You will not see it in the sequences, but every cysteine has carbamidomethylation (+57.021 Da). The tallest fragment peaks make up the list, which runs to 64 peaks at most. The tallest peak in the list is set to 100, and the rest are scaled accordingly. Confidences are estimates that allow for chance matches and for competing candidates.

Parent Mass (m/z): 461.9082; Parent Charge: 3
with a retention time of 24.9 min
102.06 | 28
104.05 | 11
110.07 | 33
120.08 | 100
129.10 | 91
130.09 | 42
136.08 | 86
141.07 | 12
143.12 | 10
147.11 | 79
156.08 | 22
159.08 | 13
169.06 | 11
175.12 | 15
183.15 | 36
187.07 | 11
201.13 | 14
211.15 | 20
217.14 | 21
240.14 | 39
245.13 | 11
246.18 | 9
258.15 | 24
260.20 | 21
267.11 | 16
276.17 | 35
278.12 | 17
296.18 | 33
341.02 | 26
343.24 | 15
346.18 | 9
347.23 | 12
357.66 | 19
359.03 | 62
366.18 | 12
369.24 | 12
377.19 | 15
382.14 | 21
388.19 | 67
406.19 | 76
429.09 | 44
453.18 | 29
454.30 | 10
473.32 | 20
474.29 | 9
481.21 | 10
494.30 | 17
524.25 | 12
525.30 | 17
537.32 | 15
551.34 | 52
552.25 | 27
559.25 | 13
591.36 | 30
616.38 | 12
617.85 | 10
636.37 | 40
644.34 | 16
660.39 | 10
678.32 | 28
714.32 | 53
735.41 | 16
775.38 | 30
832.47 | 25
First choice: ADEHVPGSPFTVK
Certainty: 99%
Mods: none
Monoisotopic mass: 1382.6830 Da
Mass error: +14.2 ppm
Share of listed intensity explained: 38%
Backbone bonds with an ion: 9 of 12
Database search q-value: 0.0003
From protein: Filamin-B (FLNB, O75369)
Location: 2076-2088
Organism: Homo sapiens
Measured neutral mass: 1382.703 Da
Termini: one end was not made by the enzyme
Peak identities:
| m/z | ion |
|---|---|
| 102.06 | Imm-E |
| 110.07 | Imm-H |
| 120.08 | Imm-F |
| 129.10 | y1-H2O |
| 130.09 | y1-NH3 |
| 147.11 | y1 |
| 159.08 | a2 |
| 169.06 | b2-H2O |
| 187.07 | b2 |
| 246.18 | y2 |
| 296.18 | y5^2+ |
| 346.18 | internal PFT |
| 347.23 | y3 |
| 382.14 | internal DEH |
| 453.18 | b4 |
| 481.21 | internal DEHV |
| 494.30 | y4 |
| 524.25 | a5 |
| 552.25 | b5 |
| 591.36 | y5 |
| 660.39 | y6-H2O |
| 735.41 | y7 |
| 832.47 | y8 |

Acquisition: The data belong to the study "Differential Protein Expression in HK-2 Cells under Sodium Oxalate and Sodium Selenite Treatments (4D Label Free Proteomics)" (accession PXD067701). Origin (species): Homo sapiens. The sample: strain: HK-2; material: cells. Protein digestion was performed with trypsin. How were the spectra acquired? On Q Exactive, using HCD.